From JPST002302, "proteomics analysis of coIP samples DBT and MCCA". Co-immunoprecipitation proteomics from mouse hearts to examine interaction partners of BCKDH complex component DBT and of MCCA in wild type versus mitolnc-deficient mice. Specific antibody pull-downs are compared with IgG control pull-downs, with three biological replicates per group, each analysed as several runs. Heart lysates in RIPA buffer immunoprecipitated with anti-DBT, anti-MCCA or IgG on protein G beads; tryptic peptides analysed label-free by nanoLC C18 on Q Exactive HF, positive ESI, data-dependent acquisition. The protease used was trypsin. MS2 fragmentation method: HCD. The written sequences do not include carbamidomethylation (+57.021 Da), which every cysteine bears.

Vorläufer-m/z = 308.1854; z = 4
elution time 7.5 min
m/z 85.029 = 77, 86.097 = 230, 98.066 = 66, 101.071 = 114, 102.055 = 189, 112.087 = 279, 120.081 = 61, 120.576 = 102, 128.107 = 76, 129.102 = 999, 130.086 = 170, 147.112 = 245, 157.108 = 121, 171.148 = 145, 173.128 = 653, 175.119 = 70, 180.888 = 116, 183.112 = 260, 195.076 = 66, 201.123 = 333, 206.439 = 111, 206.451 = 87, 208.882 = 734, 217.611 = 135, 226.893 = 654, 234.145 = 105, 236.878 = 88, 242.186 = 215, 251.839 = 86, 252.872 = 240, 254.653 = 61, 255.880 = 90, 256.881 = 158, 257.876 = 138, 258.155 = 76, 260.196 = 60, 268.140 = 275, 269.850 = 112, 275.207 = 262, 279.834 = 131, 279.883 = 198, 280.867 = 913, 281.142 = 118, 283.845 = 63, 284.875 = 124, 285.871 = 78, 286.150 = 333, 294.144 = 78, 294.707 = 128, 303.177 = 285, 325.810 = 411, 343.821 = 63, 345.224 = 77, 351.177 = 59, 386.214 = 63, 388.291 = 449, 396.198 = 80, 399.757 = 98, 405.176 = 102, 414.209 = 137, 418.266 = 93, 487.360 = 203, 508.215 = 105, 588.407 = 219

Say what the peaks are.
y1 (147.112), y2 (275.207), y3 (388.291), y4 (487.360), y5 (588.407), y5(2+) (294.707), b2 (286.150), b3 (414.209), y1-H2O (129.102), y1-NH3 (130.086), y7-H2O(2+) (399.757), b2-H2O (268.140), b3-H2O (396.198), a2 (258.155), a3 (386.214), imm L/I (86.097), imm Q (101.071), imm E (102.055), imm R-NH3 (112.087)

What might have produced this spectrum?
REQEVTVLKK (0.95); or REQEVSILKK (0.05)

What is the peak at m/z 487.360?
The signal at m/z 487.360 is annotated y4: the last 4 residues (VLKK), charge 1+.